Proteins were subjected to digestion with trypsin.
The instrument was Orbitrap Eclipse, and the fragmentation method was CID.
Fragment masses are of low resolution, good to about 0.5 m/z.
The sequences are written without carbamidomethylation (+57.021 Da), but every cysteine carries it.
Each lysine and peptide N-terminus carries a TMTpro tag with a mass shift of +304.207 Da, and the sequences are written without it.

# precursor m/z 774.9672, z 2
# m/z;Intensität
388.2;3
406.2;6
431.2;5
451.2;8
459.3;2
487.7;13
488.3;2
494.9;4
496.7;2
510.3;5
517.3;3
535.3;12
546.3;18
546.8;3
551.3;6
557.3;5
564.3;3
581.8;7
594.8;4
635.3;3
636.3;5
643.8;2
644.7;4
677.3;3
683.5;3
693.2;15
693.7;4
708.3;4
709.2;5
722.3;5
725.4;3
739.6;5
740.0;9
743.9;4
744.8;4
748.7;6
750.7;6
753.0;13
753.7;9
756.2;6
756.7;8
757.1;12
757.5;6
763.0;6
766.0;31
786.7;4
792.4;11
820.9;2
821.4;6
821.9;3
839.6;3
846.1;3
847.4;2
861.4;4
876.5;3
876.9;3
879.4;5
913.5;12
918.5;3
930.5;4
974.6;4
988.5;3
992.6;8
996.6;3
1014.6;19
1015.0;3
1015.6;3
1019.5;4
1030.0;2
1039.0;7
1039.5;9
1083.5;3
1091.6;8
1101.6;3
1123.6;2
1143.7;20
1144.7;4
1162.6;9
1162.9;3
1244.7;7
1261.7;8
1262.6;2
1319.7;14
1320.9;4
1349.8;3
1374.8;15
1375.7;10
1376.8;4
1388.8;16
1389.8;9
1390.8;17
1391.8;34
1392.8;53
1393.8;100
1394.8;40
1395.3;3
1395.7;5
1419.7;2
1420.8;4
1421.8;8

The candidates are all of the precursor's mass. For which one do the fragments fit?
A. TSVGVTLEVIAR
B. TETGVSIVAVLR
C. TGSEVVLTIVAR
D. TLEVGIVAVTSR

Option B: TETGVSIVAVLR.

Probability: 0.99
Peak annotations:
406.2 b1
517.3 b2-H2O
535.3 b2
557.3 y5
636.3 b3
693.2 b4
757.1 y7
766.0 precursor-H2O++
792.4 b5
861.4 b6-H2O
879.4 b6
913.5 y9
974.6 b7-H2O
992.6 b7
996.6 y10-H2O
1014.6 y10
1091.6 b8
1143.7 y11
1162.6 b9
1261.7 b10
1262.6 b10 iso1
1374.8 b11
1375.7 b11 iso1